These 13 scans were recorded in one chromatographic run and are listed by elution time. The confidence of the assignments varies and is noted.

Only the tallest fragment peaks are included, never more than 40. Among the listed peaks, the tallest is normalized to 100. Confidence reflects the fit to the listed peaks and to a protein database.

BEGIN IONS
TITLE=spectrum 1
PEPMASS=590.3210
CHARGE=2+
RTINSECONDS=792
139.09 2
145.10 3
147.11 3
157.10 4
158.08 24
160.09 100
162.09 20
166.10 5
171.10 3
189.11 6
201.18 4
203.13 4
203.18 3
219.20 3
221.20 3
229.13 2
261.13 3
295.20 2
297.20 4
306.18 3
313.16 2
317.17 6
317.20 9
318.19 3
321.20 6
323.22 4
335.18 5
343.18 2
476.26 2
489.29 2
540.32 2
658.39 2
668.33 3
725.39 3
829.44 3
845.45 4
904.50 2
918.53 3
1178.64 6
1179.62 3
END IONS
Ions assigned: no ion series assigned
ID: none found

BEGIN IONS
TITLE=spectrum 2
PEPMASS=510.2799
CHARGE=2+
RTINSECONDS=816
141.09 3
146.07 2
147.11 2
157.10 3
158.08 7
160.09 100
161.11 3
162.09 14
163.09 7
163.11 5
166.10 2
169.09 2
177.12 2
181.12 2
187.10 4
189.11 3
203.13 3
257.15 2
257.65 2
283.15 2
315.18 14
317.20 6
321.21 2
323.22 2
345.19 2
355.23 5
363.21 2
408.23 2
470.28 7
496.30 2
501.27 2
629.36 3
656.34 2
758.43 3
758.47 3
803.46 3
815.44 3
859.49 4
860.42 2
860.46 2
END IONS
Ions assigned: no ion series assigned
ID: unknown

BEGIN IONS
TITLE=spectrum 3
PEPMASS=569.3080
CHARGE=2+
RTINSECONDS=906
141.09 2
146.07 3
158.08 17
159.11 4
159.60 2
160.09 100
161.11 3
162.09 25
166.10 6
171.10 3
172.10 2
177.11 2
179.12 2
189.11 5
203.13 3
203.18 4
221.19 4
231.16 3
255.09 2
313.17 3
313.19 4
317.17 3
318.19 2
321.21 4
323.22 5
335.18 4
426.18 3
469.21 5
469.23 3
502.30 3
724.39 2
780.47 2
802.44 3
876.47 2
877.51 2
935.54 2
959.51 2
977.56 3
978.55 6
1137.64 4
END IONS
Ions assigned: no ion series assigned
ID: no reliable match

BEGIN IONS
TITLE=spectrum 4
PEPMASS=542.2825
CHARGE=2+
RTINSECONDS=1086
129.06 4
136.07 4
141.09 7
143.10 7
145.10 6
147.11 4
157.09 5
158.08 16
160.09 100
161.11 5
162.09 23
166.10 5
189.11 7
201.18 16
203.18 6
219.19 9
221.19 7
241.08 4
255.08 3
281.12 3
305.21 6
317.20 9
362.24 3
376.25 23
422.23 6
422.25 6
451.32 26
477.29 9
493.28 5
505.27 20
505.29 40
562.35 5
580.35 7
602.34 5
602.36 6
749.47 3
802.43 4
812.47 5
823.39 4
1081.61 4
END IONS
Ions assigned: no ion series assigned
ID: no peptide assigned

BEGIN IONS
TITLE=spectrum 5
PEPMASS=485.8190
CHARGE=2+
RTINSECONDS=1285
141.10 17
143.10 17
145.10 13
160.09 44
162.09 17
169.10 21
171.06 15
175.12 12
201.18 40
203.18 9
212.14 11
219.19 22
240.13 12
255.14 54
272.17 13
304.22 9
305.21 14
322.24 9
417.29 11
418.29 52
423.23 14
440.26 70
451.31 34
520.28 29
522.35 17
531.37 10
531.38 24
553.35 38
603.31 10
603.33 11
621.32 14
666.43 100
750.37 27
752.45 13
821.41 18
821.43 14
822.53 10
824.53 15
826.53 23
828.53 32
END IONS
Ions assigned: no ion series assigned
ID: no peptide assigned

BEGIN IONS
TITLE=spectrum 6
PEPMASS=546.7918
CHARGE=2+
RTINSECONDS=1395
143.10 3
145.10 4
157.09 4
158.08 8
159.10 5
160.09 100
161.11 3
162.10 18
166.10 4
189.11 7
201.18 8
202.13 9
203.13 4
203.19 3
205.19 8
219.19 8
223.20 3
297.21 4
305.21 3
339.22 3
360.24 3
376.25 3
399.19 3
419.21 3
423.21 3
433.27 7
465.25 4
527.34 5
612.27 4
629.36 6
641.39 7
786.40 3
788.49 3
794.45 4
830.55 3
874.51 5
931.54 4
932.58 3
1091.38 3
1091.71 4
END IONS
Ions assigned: no ion series assigned
ID: no confident match

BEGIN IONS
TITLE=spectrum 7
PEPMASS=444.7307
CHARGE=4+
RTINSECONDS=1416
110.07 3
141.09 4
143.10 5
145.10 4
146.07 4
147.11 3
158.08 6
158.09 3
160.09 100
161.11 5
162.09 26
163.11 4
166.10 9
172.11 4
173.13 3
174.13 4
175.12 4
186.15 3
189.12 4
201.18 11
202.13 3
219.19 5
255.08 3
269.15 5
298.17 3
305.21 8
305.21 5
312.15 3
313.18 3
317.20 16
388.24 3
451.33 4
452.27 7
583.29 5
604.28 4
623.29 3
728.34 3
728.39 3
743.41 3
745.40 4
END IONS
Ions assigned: 175.12 (y1 +R), 305.21 (cleaved tag)
ID: [+304.2054]-VATGLYEAYEAER, 0.30

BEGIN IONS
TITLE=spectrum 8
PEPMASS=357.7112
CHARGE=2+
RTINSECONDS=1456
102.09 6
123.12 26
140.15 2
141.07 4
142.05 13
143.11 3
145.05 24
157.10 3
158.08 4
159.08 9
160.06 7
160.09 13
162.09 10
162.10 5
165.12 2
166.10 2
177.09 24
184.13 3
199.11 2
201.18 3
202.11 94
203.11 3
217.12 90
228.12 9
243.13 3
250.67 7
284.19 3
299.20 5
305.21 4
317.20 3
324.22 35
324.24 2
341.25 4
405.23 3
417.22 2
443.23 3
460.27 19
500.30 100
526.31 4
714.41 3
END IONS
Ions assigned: no ion series assigned
ID: not identified

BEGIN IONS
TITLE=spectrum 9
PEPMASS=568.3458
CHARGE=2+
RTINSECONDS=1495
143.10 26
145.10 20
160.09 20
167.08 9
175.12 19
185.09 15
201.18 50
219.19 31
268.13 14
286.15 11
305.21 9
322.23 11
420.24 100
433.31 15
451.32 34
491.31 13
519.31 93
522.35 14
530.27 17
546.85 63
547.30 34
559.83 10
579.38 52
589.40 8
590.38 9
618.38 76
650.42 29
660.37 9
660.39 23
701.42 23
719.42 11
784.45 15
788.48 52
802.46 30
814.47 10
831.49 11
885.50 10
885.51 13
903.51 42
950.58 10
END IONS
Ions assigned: no ion series assigned
ID: no reliable match

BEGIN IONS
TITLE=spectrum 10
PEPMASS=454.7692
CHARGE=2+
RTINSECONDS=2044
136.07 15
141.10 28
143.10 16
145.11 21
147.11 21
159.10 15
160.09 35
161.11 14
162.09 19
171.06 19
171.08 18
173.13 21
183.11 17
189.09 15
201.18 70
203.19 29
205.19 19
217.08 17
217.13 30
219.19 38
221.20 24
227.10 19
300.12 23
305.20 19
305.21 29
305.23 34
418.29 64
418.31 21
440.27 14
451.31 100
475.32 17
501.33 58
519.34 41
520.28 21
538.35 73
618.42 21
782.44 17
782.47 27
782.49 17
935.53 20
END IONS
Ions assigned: no ion series assigned
ID: no reliable match

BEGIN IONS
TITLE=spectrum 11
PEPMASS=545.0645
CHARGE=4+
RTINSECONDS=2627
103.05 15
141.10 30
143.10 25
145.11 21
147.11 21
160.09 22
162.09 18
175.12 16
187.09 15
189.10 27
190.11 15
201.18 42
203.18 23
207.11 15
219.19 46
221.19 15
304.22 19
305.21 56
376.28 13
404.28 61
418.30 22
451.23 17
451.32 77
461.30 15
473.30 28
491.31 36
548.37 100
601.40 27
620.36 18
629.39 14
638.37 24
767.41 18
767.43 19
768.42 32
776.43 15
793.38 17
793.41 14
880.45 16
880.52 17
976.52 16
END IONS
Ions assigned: no ion series assigned
ID: no confident match

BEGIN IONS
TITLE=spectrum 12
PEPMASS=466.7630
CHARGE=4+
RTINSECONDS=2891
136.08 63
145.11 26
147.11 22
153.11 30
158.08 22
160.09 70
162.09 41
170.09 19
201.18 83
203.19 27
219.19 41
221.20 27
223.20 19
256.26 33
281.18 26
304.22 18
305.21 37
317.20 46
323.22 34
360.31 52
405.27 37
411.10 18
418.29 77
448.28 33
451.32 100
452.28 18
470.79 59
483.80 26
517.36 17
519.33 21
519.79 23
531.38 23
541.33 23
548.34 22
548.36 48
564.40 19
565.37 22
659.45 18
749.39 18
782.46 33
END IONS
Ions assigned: no ion series assigned
ID: none found

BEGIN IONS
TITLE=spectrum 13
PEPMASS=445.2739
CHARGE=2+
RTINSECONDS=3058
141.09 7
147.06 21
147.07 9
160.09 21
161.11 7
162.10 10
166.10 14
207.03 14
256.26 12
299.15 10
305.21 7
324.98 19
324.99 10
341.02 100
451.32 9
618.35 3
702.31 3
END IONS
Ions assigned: no ion series assigned
ID: unassigned

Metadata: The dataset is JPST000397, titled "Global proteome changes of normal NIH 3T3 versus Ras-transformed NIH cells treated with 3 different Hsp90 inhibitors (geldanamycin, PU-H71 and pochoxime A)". Source organism: Mus musculus. The proteins had been digested by trypsin. Measurements were performed with TripleTOF 5600 as the instrument.